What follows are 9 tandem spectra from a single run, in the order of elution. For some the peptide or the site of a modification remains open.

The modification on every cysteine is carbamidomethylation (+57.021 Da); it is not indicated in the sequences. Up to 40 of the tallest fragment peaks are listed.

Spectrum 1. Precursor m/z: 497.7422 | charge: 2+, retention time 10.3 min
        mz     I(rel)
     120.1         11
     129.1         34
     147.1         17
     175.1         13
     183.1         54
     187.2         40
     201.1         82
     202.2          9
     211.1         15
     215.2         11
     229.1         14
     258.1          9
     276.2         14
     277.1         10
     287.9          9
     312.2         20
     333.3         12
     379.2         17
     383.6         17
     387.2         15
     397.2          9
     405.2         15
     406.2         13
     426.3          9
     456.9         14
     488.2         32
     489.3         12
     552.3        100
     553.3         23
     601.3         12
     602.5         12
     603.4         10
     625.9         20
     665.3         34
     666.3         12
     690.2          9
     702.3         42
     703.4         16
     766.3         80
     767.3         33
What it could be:
- EVTIM[Oxidation]EEK (very high)
Modified residues: oxidation on M5
Theoretical neutral mass: 993.4689 Da
Mass error: +1.0 ppm
Cleavages seen: 6 of 7
From protein: Titin (TTN, Q8WZ42)
Protein's organism: Homo sapiens
Annotated peaks:
y1-H2O 129.1
y1 147.1
a2 201.1
b2-H2O 211.1
b2 229.1
y2-H2O 258.1
y2 276.2
b3-H2O 312.2
y5²⁺ 333.3
y3-H2O 387.2
y3 405.2
precursor-H2O²⁺ 488.2
y4 552.3
y4 M+1 553.3
y5 665.3
y5 M+1 666.3
y6 766.3
y6 M+1 767.3

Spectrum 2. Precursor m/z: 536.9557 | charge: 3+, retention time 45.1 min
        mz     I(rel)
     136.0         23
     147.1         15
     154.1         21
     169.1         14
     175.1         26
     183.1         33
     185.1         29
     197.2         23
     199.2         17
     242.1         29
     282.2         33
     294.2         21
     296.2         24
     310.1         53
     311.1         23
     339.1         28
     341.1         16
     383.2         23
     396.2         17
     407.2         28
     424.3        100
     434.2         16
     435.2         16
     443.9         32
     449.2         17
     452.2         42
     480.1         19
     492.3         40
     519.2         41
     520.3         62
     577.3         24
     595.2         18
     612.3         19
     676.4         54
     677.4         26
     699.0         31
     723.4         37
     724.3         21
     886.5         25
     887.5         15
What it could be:
- VPDAPDQPIVTEVTK (very high)
Modified residues: none
Theoretical neutral mass: 1607.8407 Da
Mass error: +2.9 ppm
Cleavages seen: 6 of 14
From protein: Titin (TTN, Q8WZ42)
Protein's organism: Homo sapiens
Annotated peaks:
y1 147.1
a2 169.1
b2 197.2
b3-H2O 294.2
b4 383.2
y8²⁺ 443.9
a5 452.2
y5 or b6-H2O 577.3
b6 595.2
y6 676.4
y6 M+1 677.4
b7 723.4
b7 M+1 724.3
y8 886.5
y8 M+1 887.5

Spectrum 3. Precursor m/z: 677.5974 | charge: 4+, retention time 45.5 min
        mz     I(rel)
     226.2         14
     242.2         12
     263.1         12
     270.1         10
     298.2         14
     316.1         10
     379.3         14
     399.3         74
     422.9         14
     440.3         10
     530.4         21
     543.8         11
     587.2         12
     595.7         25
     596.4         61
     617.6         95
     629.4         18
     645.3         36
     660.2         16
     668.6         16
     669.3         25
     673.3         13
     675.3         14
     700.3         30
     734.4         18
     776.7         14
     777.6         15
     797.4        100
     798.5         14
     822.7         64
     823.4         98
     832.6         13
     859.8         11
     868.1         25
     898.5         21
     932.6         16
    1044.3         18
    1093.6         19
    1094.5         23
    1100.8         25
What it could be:
- LQHELEEAEERADIAESQVNKLR (low)
- IQHELEEAEERADIAESQVNKLR (low)
Annotated peaks under the best match:
b2 242.2
y2-H2O 270.1
b3 or y6²⁺ 379.3
y3-NH3 399.3
y7²⁺ 422.9
b7²⁺ 440.3
y4 530.4
y14³⁺ 543.8
y5 629.4
precursor-H2O⁴⁺ 673.3
y19³⁺ 734.4
y21³⁺ 822.7
b14²⁺ 832.6
b15²⁺ 868.1
b16²⁺ 932.6
y18²⁺ or y9 1044.3
y19²⁺ 1100.8

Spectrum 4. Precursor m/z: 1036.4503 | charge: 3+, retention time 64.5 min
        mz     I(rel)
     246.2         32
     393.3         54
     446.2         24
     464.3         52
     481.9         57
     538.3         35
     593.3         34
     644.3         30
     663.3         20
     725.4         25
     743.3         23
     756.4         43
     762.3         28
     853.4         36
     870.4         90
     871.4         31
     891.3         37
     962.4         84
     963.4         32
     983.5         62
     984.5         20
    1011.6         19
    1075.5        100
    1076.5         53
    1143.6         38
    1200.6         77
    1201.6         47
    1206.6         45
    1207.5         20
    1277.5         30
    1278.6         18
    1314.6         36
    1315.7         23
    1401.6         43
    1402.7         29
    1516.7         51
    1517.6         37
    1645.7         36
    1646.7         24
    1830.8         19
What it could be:
- M[Oxidation]KEEEVEALMAGQEDSNGCINYEAFVK (high)
Modified residues: oxidation on M1
Theoretical neutral mass: 3106.3570 Da
Mass error: -9.0 ppm
Cleavages seen: 20 of 26
From protein: Myosin light chain 1/3, skeletal muscle isoform (MYL1, P05976)
Protein's organism: Homo sapiens
Annotated peaks:
y2 246.2
y3 393.3
b7²⁺ or y4-H2O 446.2
y4 464.3
b8²⁺ 481.9
b9²⁺ 538.3
y5 593.3
b5 663.3
y6 756.4
b6 762.3
y7 870.4
y7 M+1 871.4
b7 891.3
b8 962.4
b8 M+1 963.4
y8 983.5
y8 M+1 984.5
b9 1075.5
b9 M+1 1076.5
y9 1143.6
y10 1200.6
y10 M+1 1201.6
b10 1206.6
b10 M+1 1207.5
b11 1277.5
b11 M+1 1278.6
y11 1314.6
y11 M+1 1315.7
y12 1401.6
y12 M+1 1402.7
y13 1516.7
y13 M+1 1517.6
y14 1645.7
y14 M+1 1646.7
y16 1830.8

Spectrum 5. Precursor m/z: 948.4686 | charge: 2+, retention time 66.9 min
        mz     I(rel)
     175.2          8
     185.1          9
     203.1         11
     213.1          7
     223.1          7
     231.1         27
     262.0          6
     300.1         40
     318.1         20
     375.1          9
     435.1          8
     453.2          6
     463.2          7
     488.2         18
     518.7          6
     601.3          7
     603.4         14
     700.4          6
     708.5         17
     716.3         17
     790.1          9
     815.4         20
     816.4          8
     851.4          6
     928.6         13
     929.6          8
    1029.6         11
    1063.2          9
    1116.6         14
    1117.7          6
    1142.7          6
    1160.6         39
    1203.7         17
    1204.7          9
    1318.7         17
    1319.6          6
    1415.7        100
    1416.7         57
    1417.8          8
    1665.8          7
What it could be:
- TESYPDSSTLVIDIAER (very high)
Modified residues: none
Theoretical neutral mass: 1894.9160 Da
Mass error: +3.5 ppm
Cleavages seen: 14 of 16
From protein: Myosin-binding protein C, slow-type (MYBPC1, Q00872)
Protein's organism: Homo sapiens
Annotated peaks:
y1 175.2
a2 203.1
b2-H2O 213.1
b2 231.1
b3-H2O 300.1
b3 318.1
y3 375.1
a4 453.2
b4-H2O 463.2
y4 488.2
y5 603.4
y13²⁺ 708.5
y6 716.3
y14²⁺ 790.1
y7 815.4
y7 M+1 816.4
y8 928.6
y8 M+1 929.6
y9 1029.6
y10 1116.6
y10 M+1 1117.7
y11 1203.7
y11 M+1 1204.7
y12 1318.7
y12 M+1 1319.6
y13 1415.7
y13 M+1 1416.7
y15 1665.8

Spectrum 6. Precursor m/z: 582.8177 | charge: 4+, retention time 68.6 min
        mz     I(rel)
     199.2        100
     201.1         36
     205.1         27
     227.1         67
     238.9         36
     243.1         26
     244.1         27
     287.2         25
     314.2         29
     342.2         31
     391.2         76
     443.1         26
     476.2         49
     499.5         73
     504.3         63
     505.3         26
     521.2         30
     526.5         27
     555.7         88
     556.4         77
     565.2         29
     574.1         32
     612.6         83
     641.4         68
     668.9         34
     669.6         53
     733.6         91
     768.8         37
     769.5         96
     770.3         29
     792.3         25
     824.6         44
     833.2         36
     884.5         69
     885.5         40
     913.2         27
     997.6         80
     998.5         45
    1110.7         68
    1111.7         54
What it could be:
- FGADICQAELIIIDKPHFIK (very high)
Modified residues: only the fixed ones
Theoretical neutral mass: 2327.2348 Da
Mass error: +3.0 ppm
Cleavages seen: 13 of 19
From protein: Titin (TTN, Q8WZ42)
Protein's organism: Homo sapiens
Annotated peaks:
b2 205.1
y2-NH3 243.1
b4 391.2
y7²⁺ 443.1
y8²⁺ 499.5
b5 504.3
b5 M+1 505.3
y10²⁺ 612.6
y5 641.4
y11²⁺ 668.9
y12²⁺ 733.6
y13²⁺ 768.8
y6 769.5
y6 M+1 770.3
b7 792.3
y14²⁺ 833.2
y7 884.5
y7 M+1 885.5
y15²⁺ 913.2
y8 997.6
y8 M+1 998.5
y9 1110.7
y9 M+1 1111.7

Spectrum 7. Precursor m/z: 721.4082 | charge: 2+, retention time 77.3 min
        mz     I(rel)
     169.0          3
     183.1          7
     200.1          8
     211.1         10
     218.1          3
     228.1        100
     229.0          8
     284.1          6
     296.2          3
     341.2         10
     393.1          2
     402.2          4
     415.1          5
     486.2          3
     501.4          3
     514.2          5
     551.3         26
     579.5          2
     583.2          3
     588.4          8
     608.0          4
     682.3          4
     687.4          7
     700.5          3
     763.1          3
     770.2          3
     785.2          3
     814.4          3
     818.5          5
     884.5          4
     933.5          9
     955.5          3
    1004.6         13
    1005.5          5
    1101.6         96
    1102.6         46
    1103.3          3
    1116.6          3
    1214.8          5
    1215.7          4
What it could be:
- INIPADMVSVLAAK (very high)
Modified residues: none
Theoretical neutral mass: 1440.8010 Da
Mass error: +0.6 ppm
Cleavages seen: 10 of 13
From protein: Nebulin (NEB, P20929)
Protein's organism: Homo sapiens
Annotated peaks:
b2-NH3 211.1
y2 218.1
b2 228.1
b3 341.2
y4 402.2
y5 501.4
y11²⁺ 551.3
y6 588.4
y12²⁺ 608.0
y7 687.4
y8 818.5
y9 933.5
y10 1004.6
y10 M+1 1005.5
y11 1101.6
y11 M+1 1102.6
y12 1214.8
y12 M+1 1215.7

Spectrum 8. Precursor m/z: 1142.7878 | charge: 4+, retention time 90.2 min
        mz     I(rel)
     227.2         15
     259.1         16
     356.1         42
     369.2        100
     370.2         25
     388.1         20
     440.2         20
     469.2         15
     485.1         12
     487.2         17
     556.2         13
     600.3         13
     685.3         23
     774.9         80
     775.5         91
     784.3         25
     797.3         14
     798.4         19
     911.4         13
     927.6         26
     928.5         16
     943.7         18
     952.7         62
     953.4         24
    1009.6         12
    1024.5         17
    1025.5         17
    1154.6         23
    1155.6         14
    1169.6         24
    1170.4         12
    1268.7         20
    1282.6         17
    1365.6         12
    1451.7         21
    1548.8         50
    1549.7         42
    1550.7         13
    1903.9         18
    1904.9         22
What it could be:
- EEEVLPVEVTEEPEEEPISEEEIPEEPPSIEEVEEVAPPR (high)
Modified residues: none
Theoretical neutral mass: 4567.1276 Da
Mass error: -1.2 ppm
Cleavages seen: 13 of 39
From protein: Titin (TTN, Q8WZ42)
Protein's organism: Homo sapiens
Annotated peaks:
b2 259.1
y3 369.2
y3 M+1 370.2
b3 388.1
y4 440.2
b4-H2O 469.2
b4 487.2
b5 600.3
y14²⁺ 774.9
y7 797.3
y17²⁺ 952.7
b9 1024.5
y9 1025.5
y10 1154.6
y10 M+1 1155.6
b12-H2O 1365.6
y13 1451.7
y14 1548.8
y14 M+1 1549.7
y17 1903.9
y17 M+1 1904.9

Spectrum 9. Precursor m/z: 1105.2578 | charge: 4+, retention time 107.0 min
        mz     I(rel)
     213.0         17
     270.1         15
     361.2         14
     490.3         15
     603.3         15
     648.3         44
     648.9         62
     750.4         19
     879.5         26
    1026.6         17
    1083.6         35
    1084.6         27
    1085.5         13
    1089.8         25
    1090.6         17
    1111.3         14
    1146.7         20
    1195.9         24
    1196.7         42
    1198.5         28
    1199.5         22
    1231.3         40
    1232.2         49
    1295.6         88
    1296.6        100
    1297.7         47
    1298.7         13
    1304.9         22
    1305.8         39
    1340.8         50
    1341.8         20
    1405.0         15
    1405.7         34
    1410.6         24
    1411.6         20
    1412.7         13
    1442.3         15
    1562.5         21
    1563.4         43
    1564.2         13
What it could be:
- LKPESMYETWEDDMDGIHIVAFAEEADPDGFEFLETLK (high)
Modified residues: none
Theoretical neutral mass: 4416.9970 Da
Mass error: +1.1 ppm
Cleavages seen: 14 of 37
From protein: Calsequestrin-1 (CASQ1, P31415)
Protein's organism: Homo sapiens
Annotated peaks:
y3 361.2
y4 490.3
y5 603.3
y11²⁺ 648.3
y6 750.4
y7 879.5
y8 1026.6
y9 1083.6
y9 M+1 1084.6
b18²⁺ 1089.8
b20²⁺ 1195.9
y10 1198.5
y10 M+1 1199.5
b21²⁺ 1231.3
y11 1295.6
b24²⁺ 1405.0
y12 1410.6
y12 M+1 1411.6
b27²⁺ 1562.5

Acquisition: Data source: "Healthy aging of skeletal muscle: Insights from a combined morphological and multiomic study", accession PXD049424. The biological source of the sample is Homo sapiens. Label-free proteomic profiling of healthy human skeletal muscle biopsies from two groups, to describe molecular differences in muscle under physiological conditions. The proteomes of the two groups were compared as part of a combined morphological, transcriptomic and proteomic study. Experimental condition: material: skeletal muscle biopsy; clinical group: healthy (no neuromuscular disorder); extract: whole tissue protein lysate, tryptic digest. enzyme=trypsin. Note that the data were acquired on Orbitrap Fusion Lumos with HCD fragmentation. Fragments were measured at unit resolution, so match them within 0.5 m/z.